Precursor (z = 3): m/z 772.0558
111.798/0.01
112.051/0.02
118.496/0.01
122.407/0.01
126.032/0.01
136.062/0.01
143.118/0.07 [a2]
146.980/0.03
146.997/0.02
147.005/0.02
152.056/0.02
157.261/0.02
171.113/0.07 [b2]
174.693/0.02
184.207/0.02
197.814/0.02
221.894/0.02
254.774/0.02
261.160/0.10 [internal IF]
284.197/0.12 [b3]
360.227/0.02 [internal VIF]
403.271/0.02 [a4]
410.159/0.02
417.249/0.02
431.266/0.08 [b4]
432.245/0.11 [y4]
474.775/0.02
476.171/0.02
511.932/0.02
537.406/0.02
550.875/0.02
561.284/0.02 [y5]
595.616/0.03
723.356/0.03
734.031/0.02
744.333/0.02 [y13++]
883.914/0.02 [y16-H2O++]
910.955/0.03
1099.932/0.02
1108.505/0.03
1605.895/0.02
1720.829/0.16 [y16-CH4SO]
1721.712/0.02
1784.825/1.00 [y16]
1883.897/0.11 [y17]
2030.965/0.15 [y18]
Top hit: AVIFVPISGWHGDNM(ox)IEPSTK, probable
PTMs: oxidation on M15
Elemental formula: C105H160N26O31S
Calculated mass: 2313.1464 Da
Precursor error: -0.3 ppm
Intensity explained: 77%
Cleavages seen: 7 of 20
Source protein: Elongation factor 1-alpha (A0A913XGE3)
Position in protein: 190-210
Organism: Exaiptasia diaphana
Neutral mass: 2313.146 Da
Order not shown by the fragments: A1-V2, P6-S8, G9-I16, P18-K21

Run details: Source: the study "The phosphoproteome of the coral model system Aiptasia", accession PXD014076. The biological material was derived from Exaiptasia diaphana. Experimental condition: material: whole anemones; extract: TiO2 phosphopeptide enrichment after high pH fractionation. The protein sample was treated with trypsin for digestion. Processing: isotope clusters collapsed and converted to charge 1; other peaks left as measured.